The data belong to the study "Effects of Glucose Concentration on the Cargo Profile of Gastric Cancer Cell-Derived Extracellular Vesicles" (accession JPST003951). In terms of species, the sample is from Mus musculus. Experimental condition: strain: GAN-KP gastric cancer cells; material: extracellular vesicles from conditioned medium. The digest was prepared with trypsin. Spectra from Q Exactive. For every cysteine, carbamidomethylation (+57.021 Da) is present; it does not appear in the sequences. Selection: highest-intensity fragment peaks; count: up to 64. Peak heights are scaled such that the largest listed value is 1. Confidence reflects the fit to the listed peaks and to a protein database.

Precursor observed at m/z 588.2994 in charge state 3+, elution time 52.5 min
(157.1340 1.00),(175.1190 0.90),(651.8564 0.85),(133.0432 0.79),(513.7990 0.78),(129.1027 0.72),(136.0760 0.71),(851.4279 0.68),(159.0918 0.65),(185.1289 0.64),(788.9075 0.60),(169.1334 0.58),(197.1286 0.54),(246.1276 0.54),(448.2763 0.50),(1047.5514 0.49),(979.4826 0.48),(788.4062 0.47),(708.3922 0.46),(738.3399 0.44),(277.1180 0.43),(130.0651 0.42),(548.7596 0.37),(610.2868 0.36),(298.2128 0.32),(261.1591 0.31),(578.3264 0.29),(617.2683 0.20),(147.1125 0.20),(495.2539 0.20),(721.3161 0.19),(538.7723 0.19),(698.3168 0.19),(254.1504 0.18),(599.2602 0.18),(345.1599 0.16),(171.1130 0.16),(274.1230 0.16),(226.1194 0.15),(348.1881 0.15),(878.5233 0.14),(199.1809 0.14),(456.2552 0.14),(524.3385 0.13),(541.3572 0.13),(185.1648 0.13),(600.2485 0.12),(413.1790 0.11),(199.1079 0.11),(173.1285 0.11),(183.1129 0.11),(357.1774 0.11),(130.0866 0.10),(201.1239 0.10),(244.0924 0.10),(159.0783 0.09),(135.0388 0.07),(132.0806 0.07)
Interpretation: SGTGQWVPVLQDFSNK
Confidence: confident
Other candidates: -
PTMs: none
Molecular formula: C79H119N21O25
Mass error: +4.4 ppm
Explained intensity: 28%
Protein: T-cell immunomodulatory protein (Itfg1, Q99KW9)
Taxon: Mus musculus
Order not shown by the fragments: S1-W6, P8-V9
Peak assignments: 129.10 (y1-H2O), 130.09 (y1-NH3), 147.11 (y1), 159.09 (immonium W), 261.16 (y2), 348.19 (y3), 357.18 (int LQD), 413.18 (b5-H2O), 495.25 (y4), 599.26 (b6-H2O), 600.25 (b6-NH3), 610.29 (y5), 617.27 (b6), 698.32 (b7-H2O), 721.32 (y6-NH3), 738.34 (y6), 851.43 (y7), 1047.55 (y9)